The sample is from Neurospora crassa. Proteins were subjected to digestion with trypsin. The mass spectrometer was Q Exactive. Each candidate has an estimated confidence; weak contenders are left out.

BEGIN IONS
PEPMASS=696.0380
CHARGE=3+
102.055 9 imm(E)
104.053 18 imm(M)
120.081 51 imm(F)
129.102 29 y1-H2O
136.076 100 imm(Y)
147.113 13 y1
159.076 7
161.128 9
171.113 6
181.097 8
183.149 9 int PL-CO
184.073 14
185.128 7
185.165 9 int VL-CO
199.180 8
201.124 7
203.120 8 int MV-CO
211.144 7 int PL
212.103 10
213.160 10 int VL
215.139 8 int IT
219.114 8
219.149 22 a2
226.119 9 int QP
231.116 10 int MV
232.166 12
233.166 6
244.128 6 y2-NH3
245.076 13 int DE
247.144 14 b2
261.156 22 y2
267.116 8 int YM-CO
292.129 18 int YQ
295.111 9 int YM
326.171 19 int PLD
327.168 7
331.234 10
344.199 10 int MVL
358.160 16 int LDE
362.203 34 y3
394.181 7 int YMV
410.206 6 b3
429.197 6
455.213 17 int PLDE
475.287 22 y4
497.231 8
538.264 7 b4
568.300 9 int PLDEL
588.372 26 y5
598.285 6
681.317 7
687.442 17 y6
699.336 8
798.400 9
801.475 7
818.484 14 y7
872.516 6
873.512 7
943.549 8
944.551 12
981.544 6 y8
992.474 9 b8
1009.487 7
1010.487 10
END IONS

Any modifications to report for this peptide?
No.

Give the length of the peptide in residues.
17 residues.

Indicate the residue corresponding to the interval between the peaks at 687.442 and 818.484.
Difference 131.042, in line with methionine (M) (residue mass 131.040).

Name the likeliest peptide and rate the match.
{"FVYQPLDELYMVLITNK": "very strong, 99%"}

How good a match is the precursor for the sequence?
Compared with the calculated m/z (696.0358), the error amounts to +3.1 ppm.

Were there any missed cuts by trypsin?
It has none.

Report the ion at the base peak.
m/z: 136.076 | Ion: imm(Y) | Description: the immonium ion of tyrosine

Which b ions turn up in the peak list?
b2, b3, b4 and b8.